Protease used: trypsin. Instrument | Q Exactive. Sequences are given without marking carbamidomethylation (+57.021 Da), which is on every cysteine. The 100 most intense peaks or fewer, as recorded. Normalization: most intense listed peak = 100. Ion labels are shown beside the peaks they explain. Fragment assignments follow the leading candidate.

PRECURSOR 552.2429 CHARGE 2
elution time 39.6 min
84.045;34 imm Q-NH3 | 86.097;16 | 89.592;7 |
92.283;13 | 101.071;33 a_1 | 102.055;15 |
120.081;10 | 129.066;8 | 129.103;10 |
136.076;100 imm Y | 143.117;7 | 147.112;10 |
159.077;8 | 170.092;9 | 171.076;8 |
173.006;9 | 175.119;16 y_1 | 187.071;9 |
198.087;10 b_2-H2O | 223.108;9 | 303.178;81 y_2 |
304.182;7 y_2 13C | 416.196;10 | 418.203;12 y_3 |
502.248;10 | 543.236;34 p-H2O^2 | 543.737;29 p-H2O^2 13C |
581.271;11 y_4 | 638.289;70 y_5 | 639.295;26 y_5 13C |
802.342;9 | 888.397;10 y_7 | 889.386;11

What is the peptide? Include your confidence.
QSSYGYDQR 99%

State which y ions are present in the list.
y1, y2, y3, y4, y5 and y7.

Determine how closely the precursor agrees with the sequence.
m/z (calc) = 552.2413; error = +3.0 ppm.